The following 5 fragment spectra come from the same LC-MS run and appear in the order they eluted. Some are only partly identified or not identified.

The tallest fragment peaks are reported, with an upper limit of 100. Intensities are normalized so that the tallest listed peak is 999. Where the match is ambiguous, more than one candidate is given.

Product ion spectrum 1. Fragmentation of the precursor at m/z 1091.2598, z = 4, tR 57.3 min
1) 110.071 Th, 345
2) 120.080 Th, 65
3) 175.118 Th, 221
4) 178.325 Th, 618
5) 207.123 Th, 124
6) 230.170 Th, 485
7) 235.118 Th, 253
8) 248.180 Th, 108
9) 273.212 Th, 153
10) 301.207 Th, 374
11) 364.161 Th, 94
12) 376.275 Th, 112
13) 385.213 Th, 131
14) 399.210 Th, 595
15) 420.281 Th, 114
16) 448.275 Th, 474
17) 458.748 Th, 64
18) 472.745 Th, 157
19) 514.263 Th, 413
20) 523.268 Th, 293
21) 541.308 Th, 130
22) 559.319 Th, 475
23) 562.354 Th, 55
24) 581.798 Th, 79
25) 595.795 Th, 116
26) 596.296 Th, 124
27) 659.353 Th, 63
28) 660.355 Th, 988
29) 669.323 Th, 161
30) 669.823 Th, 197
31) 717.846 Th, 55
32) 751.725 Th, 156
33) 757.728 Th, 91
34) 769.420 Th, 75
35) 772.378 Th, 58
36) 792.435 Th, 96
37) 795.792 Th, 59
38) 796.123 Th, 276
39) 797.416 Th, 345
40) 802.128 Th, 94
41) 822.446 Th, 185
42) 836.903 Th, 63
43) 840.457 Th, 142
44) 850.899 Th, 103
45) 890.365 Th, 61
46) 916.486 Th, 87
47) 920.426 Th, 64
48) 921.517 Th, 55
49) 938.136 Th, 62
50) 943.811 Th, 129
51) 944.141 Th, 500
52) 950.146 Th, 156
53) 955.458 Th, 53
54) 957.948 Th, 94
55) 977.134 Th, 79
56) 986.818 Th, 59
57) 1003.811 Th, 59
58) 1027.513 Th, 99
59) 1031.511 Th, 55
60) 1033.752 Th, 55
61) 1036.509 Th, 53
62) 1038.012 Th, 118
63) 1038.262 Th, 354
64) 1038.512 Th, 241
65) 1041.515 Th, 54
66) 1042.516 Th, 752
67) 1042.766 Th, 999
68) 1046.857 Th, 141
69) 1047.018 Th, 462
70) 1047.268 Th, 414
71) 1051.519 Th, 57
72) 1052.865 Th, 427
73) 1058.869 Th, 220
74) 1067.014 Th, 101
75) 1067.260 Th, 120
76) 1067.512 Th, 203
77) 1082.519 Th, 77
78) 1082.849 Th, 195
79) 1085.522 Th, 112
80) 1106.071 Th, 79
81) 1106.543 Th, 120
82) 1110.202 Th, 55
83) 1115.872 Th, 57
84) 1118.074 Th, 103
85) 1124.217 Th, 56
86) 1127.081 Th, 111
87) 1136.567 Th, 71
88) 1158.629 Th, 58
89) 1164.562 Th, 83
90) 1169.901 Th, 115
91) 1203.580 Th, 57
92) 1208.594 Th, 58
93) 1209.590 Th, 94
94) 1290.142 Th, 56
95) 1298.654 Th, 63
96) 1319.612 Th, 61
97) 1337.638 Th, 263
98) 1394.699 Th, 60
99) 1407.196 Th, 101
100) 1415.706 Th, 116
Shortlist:
1. [TMT6plex]-AFPDHFTYEPHEVDATQGYRYPRPAS[Phospho]VPPS[Phospho]PSLSR with an M+1 precursor - 35%
2. [TMT6plex]-AFPDHFTYEPHEVDATQGYRY[Phospho]PRPASVPPS[Phospho]PSLSR with an M+1 precursor - 20%
3. [TMT6plex]-AFPDHFTYEPHEVDATQGY[Phospho]RYPRPASVPPS[Phospho]PSLSR with an M+1 precursor - 15%
4. [TMT6plex]-AFPDHFTYEPHEVDAT[Phospho]QGYRYPRPASVPPS[Phospho]PSLSR with an M+1 precursor - 5%
5. another sequence or form - 25%
Localization is not certain.
Explained peaks for the leading candidate: 110.071 [imm(H)] | 120.080 [imm(F)] | 175.118 [y1] | 230.170 [cleaved tag] | 273.212 [a1] | 301.207 [b1] | 364.161 [EPH internal] | 399.210 [b5++] | 420.281 [a2] | 448.275 [b2] | 472.745 [b6++] | 514.263 [b7-H2O++] | 523.268 [b7++] | 541.308 [y5-H2O] | 559.319 [y5] | 595.795 [b8-H2O++] | 596.296 [b8-H2O++ isotope] | 660.355 [b4] | 669.323 [b9++] | 669.823 [b9++ isotope] | 717.846 [b10++] | 769.420 [a5] | 797.416 [b5] | 822.446 [y8-H3PO4] | 850.899 [b12++] | 920.426 [y8] | 921.517 [y9-H3PO4] | 957.948 [b14++] | 1027.513 [b7-H2O] | 1208.594 [b8] | 1209.590 [b8 isotope] | 1337.638 [b9]

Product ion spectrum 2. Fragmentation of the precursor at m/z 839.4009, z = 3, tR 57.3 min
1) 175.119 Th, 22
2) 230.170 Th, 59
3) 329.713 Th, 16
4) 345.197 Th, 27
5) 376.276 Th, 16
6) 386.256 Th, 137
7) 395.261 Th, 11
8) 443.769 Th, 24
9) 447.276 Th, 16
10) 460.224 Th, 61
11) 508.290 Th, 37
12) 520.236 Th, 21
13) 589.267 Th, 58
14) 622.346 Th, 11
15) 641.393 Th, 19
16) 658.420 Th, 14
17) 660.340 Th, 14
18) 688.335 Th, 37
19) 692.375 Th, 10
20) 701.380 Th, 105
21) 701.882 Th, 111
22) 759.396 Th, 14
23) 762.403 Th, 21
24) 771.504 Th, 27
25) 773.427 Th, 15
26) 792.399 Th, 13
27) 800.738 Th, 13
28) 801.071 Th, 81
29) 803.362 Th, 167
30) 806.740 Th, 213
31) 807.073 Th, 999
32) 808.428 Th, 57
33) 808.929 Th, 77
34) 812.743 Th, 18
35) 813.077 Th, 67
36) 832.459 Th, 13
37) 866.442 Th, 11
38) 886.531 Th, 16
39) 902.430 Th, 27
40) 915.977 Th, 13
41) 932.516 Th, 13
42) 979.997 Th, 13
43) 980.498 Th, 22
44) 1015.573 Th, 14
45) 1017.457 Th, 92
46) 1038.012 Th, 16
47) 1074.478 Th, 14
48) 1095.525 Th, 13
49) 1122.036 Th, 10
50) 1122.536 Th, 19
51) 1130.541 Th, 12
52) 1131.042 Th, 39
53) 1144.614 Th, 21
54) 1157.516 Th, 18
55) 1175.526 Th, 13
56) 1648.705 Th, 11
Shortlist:
1. [TMT6plex]-DDEVDVDGTVEEDLGK[TMT6plex]S[Phospho]R - 99%
Chemical formula: C95[13C]8H169N24[15N]2O44P; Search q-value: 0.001; Source protein: Endoplasmin (Hsp90b1, P08113); Order taken from the database: V10-S17
Explained peaks: 175.119 [y1] | 230.170 [cleaved tag] | 329.713 [y4-H3PO4++] | 345.197 [b1] | 386.256 [y5-H3PO4++] | 443.769 [y6-H3PO4++] | 460.224 [b2] | 508.290 [y7-H3PO4++] | 589.267 [b3] | 622.346 [y9-H3PO4++] | 658.420 [y4-H3PO4] | 660.340 [a4] | 688.335 [b4] | 701.380 [y11-H3PO4++] | 701.882 [y11-H3PO4++ isotope] | 771.504 [y5-H3PO4] | 803.362 [b5] | 806.740 [precursor-H3PO4+++] | 808.428 [y13-H3PO4++] | 808.929 [y13-H3PO4++ isotope] | 886.531 [y6-H3PO4] | 902.430 [b6] | 979.997 [y16-H3PO4++] | 980.498 [y16-H3PO4++ isotope] | 1015.573 [y7-H3PO4] | 1017.457 [b7] | 1074.478 [b8] | 1144.614 [y8-H3PO4] | 1157.516 [b9-H2O] | 1175.526 [b9]

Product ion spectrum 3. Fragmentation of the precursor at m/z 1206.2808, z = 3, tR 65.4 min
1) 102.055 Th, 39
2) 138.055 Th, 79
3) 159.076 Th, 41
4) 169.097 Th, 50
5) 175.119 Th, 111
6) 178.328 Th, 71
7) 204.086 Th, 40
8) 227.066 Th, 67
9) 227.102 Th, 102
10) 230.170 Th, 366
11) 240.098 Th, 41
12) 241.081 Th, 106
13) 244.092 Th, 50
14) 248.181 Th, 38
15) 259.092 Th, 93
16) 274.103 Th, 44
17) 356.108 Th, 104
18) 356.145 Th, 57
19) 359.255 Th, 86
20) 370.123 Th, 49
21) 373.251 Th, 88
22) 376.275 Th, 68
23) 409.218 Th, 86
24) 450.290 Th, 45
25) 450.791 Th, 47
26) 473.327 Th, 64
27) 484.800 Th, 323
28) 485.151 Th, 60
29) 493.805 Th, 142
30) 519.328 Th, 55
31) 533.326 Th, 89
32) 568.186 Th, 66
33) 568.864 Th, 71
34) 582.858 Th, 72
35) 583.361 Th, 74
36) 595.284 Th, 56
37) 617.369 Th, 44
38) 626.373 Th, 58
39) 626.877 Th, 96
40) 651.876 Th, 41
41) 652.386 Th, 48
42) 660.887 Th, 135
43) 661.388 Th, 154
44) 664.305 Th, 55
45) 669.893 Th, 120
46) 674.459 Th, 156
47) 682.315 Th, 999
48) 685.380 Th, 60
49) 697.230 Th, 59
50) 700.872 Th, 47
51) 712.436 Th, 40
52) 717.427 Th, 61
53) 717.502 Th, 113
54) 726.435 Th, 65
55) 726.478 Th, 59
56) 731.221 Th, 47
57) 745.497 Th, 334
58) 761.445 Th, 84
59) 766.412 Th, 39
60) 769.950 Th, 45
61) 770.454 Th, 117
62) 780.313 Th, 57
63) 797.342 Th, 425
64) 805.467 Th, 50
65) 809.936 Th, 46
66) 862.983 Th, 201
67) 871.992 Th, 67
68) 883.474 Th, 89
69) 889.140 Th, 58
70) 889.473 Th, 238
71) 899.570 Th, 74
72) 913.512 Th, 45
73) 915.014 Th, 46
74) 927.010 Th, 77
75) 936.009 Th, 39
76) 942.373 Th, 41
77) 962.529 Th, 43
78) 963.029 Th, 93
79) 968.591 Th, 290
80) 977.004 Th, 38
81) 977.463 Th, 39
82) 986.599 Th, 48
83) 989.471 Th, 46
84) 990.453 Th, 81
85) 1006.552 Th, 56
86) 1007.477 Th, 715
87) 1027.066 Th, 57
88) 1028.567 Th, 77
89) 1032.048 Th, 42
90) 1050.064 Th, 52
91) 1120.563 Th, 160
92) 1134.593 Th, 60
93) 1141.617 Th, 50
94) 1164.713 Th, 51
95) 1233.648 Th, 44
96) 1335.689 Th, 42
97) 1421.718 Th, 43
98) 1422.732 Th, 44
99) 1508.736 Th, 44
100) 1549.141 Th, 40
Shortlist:
1. [TMT6plex]-SK[TMT6plex]APGSPVSSLSADQAS[Phospho]SSTLLPLN[Deamidated]SGEFSR - 85%
2. another sequence or form - 15%
Chemical formula: C146[13C]8H253N38[15N]2O57P; Source protein: Tether containing UBX domain for GLUT4 (Aspscr1, Q8VBT9); Order taken from the database: S1-K2, P4-G5, P7-D14, A16-S18, S19-T20, P23-L24, G27-E28, F29-S30
Explained peaks: 102.055 [imm(E)] | 159.076 [SA internal] | 169.097 [AP internal] | 175.119 [y1] | 230.170 [cleaved tag] | 244.092 [DQ internal] | 274.103 [SAD internal] | 373.251 [b3++] | 409.218 [y3] | 450.290 [b5++] | 450.791 [b5++ isotope] | 484.800 [b6-H2O++] | 493.805 [b6++] | 533.326 [b7-H2O++] | 582.858 [b8-H2O++] | 583.361 [b8-H2O++ isotope] | 595.284 [y5] | 626.373 [b9-H2O++] | 664.305 [y6-H2O] | 669.893 [b10-H2O++] | 674.459 [b2] | 682.315 [y6] | 717.502 [a3] | 726.435 [b11-H2O++] | 745.497 [b3] | 769.950 [b12-H2O++] | 780.313 [y7-NH3] | 797.342 [y7] | 805.467 [b13-H2O++] | 862.983 [b14-H2O++] | 871.992 [b14++] | 899.570 [b5] | 927.010 [b15-H2O++] | 936.009 [b15++] | 962.529 [b16-H2O++] | 963.029 [b16-NH3++] | 968.591 [b6-H2O] | 986.599 [b6] | 989.471 [y9-H2O] | 990.453 [y9-NH3] | 1007.477 [y9] | 1120.563 [y10] | 1164.713 [b8-H2O] | 1233.648 [y11] | 1421.718 [y13] | 1422.732 [y13 isotope]

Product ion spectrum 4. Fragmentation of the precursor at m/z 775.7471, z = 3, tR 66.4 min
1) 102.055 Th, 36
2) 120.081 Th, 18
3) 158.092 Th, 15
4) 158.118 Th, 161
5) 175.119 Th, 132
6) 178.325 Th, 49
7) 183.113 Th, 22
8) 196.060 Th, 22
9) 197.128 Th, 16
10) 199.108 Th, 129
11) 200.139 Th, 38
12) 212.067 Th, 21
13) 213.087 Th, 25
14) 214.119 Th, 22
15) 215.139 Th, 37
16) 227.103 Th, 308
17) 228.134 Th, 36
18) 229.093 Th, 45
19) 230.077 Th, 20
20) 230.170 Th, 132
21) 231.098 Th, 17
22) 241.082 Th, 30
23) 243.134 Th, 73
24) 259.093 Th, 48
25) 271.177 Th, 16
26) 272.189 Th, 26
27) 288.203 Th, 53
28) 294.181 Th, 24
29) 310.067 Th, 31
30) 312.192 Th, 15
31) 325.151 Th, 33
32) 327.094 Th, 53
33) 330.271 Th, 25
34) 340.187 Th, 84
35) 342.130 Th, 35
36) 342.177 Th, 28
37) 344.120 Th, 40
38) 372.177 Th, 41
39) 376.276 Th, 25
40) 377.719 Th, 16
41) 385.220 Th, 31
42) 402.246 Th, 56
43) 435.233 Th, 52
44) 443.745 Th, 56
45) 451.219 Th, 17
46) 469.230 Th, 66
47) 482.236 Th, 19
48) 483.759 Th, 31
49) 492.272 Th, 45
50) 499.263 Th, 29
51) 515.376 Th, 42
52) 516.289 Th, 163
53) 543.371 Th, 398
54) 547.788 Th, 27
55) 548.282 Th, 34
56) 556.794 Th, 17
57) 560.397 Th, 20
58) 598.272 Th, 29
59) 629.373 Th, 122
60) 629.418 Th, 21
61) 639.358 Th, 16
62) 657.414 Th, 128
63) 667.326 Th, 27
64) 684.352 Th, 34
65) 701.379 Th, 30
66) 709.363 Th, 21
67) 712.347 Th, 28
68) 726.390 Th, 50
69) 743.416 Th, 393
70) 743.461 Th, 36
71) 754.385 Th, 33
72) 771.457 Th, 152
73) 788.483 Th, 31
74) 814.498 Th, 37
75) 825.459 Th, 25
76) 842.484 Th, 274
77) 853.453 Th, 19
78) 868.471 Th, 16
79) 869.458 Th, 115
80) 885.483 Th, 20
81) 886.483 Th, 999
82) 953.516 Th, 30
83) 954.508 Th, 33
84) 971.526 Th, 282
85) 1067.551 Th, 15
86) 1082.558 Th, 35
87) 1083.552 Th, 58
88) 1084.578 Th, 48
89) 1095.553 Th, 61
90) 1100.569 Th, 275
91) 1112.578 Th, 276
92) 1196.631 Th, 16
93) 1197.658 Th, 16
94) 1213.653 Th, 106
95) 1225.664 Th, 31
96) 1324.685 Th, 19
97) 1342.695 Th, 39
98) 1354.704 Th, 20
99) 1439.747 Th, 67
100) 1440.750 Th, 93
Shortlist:
1. [TMT6plex]-IK[Lactyl]NNDPELEEVNLNNIR - 75%
2. another sequence or form - 25%
Explained peaks: 102.055 [imm(E)] | 158.092 [y1-NH3] | 175.119 [y1] | 199.108 [PE-CO internal] | 200.139 [NL-CO internal] | 213.087 [DP internal] | 214.119 [VN internal] | 215.139 [EL-CO internal] | 227.103 [PE internal] | 228.134 [NL internal] | 229.093 [NN internal] | 230.077 [ND internal] | 230.170 [cleaved tag] | 231.098 [EE-CO internal] | 241.082 [EE-H2O internal] | 243.134 [EL internal] | 259.093 [EE internal] | 271.177 [y2-NH3] | 272.189 [b2++] | 288.203 [y2] | 340.187 [PEL internal] | 342.130 [DPE internal] | 342.177 [NLN internal] | 344.120 [NND internal] | 372.177 [ELE internal] | 377.719 [b4-NH3++] | 385.220 [y3-NH3] | 402.246 [y3] | 435.233 [b5-NH3++] | 443.745 [b5++] | 469.230 [PELE internal] | 483.759 [b6-NH3++] | 492.272 [b6++] | 499.263 [y4-NH3] | 515.376 [a2] | 516.289 [y4] | 543.371 [b2] | 547.788 [b7-H2O++] | 548.282 [b7-NH3++] | 556.794 [b7++] | 598.272 [PELEE internal] | 629.373 [y5] | 629.418 [a3] | 657.414 [b3] | 726.390 [y6-NH3] | 743.416 [y6] | 743.461 [a4] | 771.457 [b4] | 825.459 [y7-NH3] | 842.484 [y7] | 868.471 [b5-H2O] | 869.458 [b5-NH3] | 886.483 [b5] | 953.516 [y8-H2O] | 954.508 [y8-NH3] | 971.526 [y8] | 1067.551 [b16-NH3++] | 1082.558 [y9-H2O] | 1083.552 [y9-NH3] | 1084.578 [a7] | 1095.553 [b7-NH3] | 1100.569 [y9] | 1112.578 [b7] | 1196.631 [y10-NH3] | 1213.653 [y10] | 1225.664 [b8] | 1324.685 [y11-H2O] | 1342.695 [y11] | 1354.704 [b9] | 1439.747 [y12] | 1440.750 [y12 isotope]

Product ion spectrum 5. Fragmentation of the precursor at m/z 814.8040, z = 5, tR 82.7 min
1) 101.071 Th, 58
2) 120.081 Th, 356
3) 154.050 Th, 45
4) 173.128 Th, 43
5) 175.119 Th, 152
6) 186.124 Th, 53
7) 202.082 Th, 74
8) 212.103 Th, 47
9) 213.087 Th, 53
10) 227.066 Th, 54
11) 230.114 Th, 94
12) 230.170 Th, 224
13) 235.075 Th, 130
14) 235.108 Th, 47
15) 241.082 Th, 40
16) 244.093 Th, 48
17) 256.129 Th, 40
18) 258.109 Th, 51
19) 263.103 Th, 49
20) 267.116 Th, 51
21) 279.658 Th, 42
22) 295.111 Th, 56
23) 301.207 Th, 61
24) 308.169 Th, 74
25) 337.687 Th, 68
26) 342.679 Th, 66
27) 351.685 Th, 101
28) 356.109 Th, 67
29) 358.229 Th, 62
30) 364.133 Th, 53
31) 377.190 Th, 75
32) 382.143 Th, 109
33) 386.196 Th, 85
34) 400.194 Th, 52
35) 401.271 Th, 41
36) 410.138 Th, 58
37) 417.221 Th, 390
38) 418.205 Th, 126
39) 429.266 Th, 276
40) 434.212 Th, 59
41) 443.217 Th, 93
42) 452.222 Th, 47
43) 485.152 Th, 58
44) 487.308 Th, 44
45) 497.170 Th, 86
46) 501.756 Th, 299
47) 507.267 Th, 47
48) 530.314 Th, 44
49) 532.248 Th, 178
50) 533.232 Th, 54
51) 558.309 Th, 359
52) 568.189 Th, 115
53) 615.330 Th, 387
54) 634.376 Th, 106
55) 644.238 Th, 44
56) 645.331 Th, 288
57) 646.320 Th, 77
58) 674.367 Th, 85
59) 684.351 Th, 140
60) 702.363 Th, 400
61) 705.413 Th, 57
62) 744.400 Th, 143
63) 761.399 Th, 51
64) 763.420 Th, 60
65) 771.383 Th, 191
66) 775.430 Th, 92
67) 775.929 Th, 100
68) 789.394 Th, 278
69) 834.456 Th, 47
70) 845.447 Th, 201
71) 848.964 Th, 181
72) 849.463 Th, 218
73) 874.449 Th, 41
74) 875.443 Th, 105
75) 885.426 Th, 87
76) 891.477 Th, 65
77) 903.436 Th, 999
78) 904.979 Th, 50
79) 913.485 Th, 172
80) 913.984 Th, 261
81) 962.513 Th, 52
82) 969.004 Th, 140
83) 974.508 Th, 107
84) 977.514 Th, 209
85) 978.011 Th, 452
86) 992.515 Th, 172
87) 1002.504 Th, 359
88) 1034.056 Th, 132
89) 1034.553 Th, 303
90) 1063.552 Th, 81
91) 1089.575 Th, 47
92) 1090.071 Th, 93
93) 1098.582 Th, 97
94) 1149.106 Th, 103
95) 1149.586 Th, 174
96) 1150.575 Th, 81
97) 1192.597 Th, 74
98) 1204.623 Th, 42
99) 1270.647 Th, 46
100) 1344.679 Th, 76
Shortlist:
1. [TMT6plex]-AGAEGSSNVFSM[Oxidation]FDQTQ[Deamidated]IQEFK[TMT6plex]EAFTVIDQNR - 65%
2. [TMT6plex]-AGAEGSSNVFSM[Oxidation]FDQTQIQ[Deamidated]EFK[TMT6plex]EAFTVIDQNR - 20%
3. [TMT6plex]-AGAEGSSNVFSM[Oxidation]FDQTQIQEFK[TMT6plex]EAFTVIDQNR with an M+1 precursor - 5%
Source protein: Myosin regulatory light chain 11 (Myl11, P97457)
Explained peaks for the leading candidate: 101.071 [imm(Q)] | 120.081 [imm(F)] | 175.119 [y1] | 202.082 [SN internal] | 212.103 [QT-H2O internal] | 230.114 [QT internal] | 230.170 [cleaved tag] | 235.075 [SM[Oxidation] internal] | 235.108 [FS internal] | 244.093 [DQ internal] | 258.109 [QE internal] | 263.103 [FD internal] | 267.116 [M[Oxidation]F-CO internal] | 295.111 [M[Oxidation]F internal] | 301.207 [b1] | 358.229 [b2] | 364.133 [FSM[Oxidation]-H2O internal] | 382.143 [FSM[Oxidation] internal] | 400.194 [y3-NH3] | 401.271 [a3] | 410.138 [M[Oxidation]FD internal] | 417.221 [y3] | 429.266 [b3] | 487.308 [K[TMT6plex]E internal] | 497.170 [SM[Oxidation]FD internal] | 530.314 [a4] | 532.248 [y4] | 558.309 [b4] | 615.330 [b5] | 634.376 [EFK[TMT6plex] internal] | 645.331 [y5] | 674.367 [a6] | 684.351 [b6-H2O] | 702.363 [b6] | 705.413 [FK[TMT6plex]EA internal] | 744.400 [y6] | 761.399 [a7] | 763.420 [EFK[TMT6plex]E internal] | 771.383 [b7-H2O] | 775.430 [y11++] | 775.929 [y11++ isotope] | 789.394 [b7] | 845.447 [y7] | 848.964 [y12++] | 849.463 [y12++ isotope] | 875.443 [a8] | 885.426 [b8-H2O] | 903.436 [b8] | 904.979 [y13-NH3++] | 913.485 [y13++] | 913.984 [y13++ isotope] | 969.004 [y14-NH3++] | 974.508 [y8-H2O] | 977.514 [y14++] | 978.011 [y14++ isotope] | 992.515 [y8] | 1002.504 [b9] | 1034.056 [y15++] | 1034.553 [y15++ isotope] | 1063.552 [y9] | 1089.575 [y16-H2O++] | 1090.071 [y16-NH3++] | 1098.582 [y16++] | 1149.106 [y17++] | 1192.597 [y10] | 1204.623 [y18-NH3++] | 1270.647 [y19++]

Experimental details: The sample was sourced from Mus musculus. The study asks how the natural compound Corylin delays aging in mice, using proteome, phosphoproteome and lysine acetylome profiling of quadriceps, kidney and liver from male and female mice. Young, aged, and aged Corylin-treated mice are compared, with samples multiplexed by TMT 10-plex labeling alongside a pooled reference channel. These runs are the phosphoproteome part. Recorded for this sample: strain: C57BL/6J; material: quadriceps muscle; extract: TiO2 phosphopeptide enrichment (acetyl-lysine flow-through); sex: male; mixed groups: young, aged, aged + Corylin, pooled reference. Digestion was done with trypsin. Mass spectrometer: Orbitrap Fusion Lumos.